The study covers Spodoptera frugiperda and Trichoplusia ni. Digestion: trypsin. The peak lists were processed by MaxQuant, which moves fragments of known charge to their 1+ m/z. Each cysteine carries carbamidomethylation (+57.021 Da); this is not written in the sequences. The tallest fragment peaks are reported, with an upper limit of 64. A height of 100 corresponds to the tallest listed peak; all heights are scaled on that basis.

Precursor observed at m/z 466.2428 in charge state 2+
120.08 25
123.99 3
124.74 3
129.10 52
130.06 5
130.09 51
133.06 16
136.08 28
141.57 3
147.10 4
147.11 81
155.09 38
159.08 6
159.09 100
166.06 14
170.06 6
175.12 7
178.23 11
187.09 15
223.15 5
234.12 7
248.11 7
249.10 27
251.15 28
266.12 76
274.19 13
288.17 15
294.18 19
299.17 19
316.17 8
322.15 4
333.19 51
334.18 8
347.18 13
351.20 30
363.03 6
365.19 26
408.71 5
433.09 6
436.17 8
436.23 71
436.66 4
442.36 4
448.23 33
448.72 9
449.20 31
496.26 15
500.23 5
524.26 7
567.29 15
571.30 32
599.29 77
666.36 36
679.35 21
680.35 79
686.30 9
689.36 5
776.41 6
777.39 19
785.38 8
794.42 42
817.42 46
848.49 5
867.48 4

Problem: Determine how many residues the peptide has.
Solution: Residue count: 7.

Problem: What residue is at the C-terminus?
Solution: Lysine (K).

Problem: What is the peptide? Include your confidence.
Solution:
- HQVAYWK - confident

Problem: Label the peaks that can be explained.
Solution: y1 = 147.11, y2 = 333.19, y3 = 496.26, y4 = 567.29, y5 = 666.36, y6 = 794.42, b2 = 266.12, b3 = 365.19, b4 = 436.23, b5 = 599.29, b6 = 785.38, y1-H2O = 129.10, y1-NH3 = 130.09, y2-NH3 = 316.17, y6-NH3 = 777.39, b2-H2O = 248.11, b2-NH3 = 249.10, b3-H2O = 347.18, a5 = 571.30, internal QVA = 299.17, imm. Y = 136.08, imm. W = 159.09

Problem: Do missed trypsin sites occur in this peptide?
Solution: No.

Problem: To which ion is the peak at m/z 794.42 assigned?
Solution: At m/z 794.42 the ion is y6, which denotes the last 6 residues (QVAYWK), charge 1+.